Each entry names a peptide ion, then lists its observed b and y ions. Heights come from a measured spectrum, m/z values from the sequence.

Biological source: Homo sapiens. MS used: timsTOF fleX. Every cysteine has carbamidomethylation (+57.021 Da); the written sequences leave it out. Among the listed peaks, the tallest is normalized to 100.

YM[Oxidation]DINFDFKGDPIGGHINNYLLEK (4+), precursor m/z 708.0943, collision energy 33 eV
389.239; 71 y3+
426.133; 38 b3+
502.324; 23 y4+
539.217; 52 b4+
572.311; 21 y9++
629.333; 61 y11++
653.260; 41 b5+
681.787; 37 b11++
685.875; 43 y12++
734.401; 100 y13++
779.430; 48 y6+
815.366; 43 b14++
820.426; 38 y15++
884.473; 59 y16++
893.473; 76 y7+
912.406; 39 b16++
915.355; 8 b7+
958.007; 50 y17++
1006.557; 23 y8+
1015.521; 58 y18++
1062.424; 38 b8+
1082.991; 77 b19++
1089.055; 80 y19++
1143.616; 10 y9+
1146.076; 37 y20++
1200.637; 35 y10+
1202.618; 39 y21++
1257.659; 10 y11+
1260.132; 70 y22++
1572.704; 21 b13+

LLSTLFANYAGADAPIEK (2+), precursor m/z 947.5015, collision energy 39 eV
389.239; 64 y3+
415.255; 20 b4+
486.292; 32 y4+
528.339; 50 b5+
557.329; 89 y5+
672.356; 52 y6+
675.408; 37 b6+
743.393; 39 y7+
746.445; 20 b7+
800.415; 100 y8+
860.488; 85 b8+
871.452; 89 y9+
1023.551; 30 b9+
1034.515; 33 y10+
1094.588; 40 b10+
1148.558; 16 y11+
1151.609; 9 b11+
1219.595; 39 y12+
1222.647; 42 b12+
1366.664; 31 y13+
1408.711; 31 b14+

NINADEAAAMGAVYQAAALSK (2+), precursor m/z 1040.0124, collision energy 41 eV
342.177; 77 b3+
413.214; 71 b4+
418.266; 100 y4+
489.303; 61 y5+
560.340; 77 y6+
728.321; 88 b7+
799.358; 13 b8+
851.462; 83 y8+
870.395; 75 b9+
950.531; 13 y9+
1001.436; 65 b10+
1021.568; 64 y10+
1078.589; 30 y11+
1129.494; 58 b12+
1209.630; 42 y12+
1228.563; 49 b13+
1351.704; 70 y14+

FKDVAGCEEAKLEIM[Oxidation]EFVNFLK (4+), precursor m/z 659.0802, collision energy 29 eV
407.265; 33 y3+
454.203; 59 b8++
490.266; 60 b4+
518.724; 56 b9++
521.308; 48 y4+
522.265; 50 y8++
578.807; 62 y9++
618.290; 61 b11++
620.377; 69 y5+
643.328; 100 y10++
739.353; 54 b13++
763.918; 67 y12++
767.445; 46 y6+
778.355; 26 b7+
795.895; 46 b14++
799.437; 59 y13++
863.958; 72 y14++
869.413; 53 b15++
896.488; 51 y7+
928.479; 44 y15++
933.934; 26 b16++
1007.468; 64 b17++
1008.494; 53 y16++
1072.524; 72 y18++
1114.024; 36 b19++
1156.607; 28 y9+
1477.699; 41 b13+

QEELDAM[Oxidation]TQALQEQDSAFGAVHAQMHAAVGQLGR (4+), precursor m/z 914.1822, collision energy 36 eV
387.151; 100 b3+
500.235; 72 b4+
615.262; 8 b5+
629.373; 55 y6+
686.299; 74 b6+
688.354; 40 y13++
700.410; 19 y7+
737.888; 60 y14++
771.447; 43 y8+
801.918; 40 y16++
833.335; 46 b7+
875.452; 49 y17++
910.970; 60 y18++
954.487; 58 y19++
1012.000; 32 y20++
1062.441; 19 b9+
1076.029; 19 y21++
1133.478; 17 b10+
1140.551; 41 y22++
1204.580; 47 y23++
1246.562; 31 b11+
1261.122; 25 y24++
1296.640; 23 y25++
1374.621; 31 b12+

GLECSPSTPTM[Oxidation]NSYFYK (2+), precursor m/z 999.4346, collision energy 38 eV
547.218; 92 b5+
620.308; 82 y4+
821.383; 18 y6+
832.351; 54 b8+
1267.566; 98 y10+
1378.561; 26 b13+
1451.651; 100 y12+

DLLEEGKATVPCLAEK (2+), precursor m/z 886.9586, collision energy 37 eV
229.118; 25 b2+
347.193; 60 y3+
460.277; 13 y4+
600.288; 49 b5+
657.309; 100 b6+
717.360; 57 y6+
785.404; 40 b7+
816.428; 25 y7+
856.441; 49 b8+
917.476; 76 y8+
957.489; 36 b9+
988.513; 26 y9+
1056.557; 42 b10+
1116.608; 50 y10+
1173.630; 56 y11+
1313.641; 44 b12+
1426.725; 32 b13+

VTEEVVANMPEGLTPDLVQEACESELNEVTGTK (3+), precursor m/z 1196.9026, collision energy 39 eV
305.182; 68 y3+
406.230; 100 y4+
459.209; 63 b4+
505.298; 46 y5+
558.277; 61 b5+
634.341; 39 y6+
657.345; 42 b6+
683.811; 91 y12++
728.383; 62 b7+
748.384; 39 y7+
783.851; 71 y14++
842.425; 22 b8+
847.881; 20 y15++
861.468; 46 y8+
897.415; 82 y16++
973.466; 60 b9+
990.510; 50 y9+
1059.997; 62 y19++
1077.542; 9 y10+
1110.521; 95 y20++
1195.573; 46 y22++
1199.561; 9 b11+
1206.585; 33 y11+
1256.583; 29 b12+
1308.621; 63 y24++
1366.615; 21 y12+
1369.667; 29 b13+
1466.681; 42 y27++
1470.714; 33 b14+
1566.695; 12 y14+